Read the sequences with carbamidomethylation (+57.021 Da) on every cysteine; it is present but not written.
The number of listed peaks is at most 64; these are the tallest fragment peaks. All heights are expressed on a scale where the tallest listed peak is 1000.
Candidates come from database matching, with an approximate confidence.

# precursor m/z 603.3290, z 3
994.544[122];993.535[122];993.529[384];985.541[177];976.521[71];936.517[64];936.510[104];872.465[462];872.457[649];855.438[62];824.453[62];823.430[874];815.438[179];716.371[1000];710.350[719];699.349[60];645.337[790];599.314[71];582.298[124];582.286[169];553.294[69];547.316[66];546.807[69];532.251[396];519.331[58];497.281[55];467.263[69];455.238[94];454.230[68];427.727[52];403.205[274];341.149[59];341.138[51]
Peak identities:
403.205 → y3 +NNR
532.251 → y4 +E
645.337 → y5 +L
716.371 → y6 +A
815.438 → y7 +V
872.457 → y8 +G
985.541 → y9 +I
341.149 → b3 +DPQ
454.230 → b4 +L
582.286 → b5 +Q
710.350 → b6 +Q
823.430 → b7 +L
936.517 → b8 +I
993.535 → b9 +G
699.349 → y6-NH3
855.438 → y8-NH3
427.727 → y8-H2O²⁺
976.521 → b9-NH3
467.263 → PQLQ internal
994.544 → b9+i
Putative peptide: DPQLQQLIGVALENNR
Estimated confidence: secure, 99%
Other possibilities: none close
Mods: none | Mass error: +3.5 ppm | Bond coverage: 11 of 15 | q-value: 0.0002 | Observed mass: 1806.965 Da | Order not fixed by the main ion series: D1-Q3, N14-R16

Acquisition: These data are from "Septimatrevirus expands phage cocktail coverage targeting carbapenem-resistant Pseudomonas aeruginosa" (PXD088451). Enzymatic digestion was performed using trypsin. Spectra were acquired on timsTOF HT.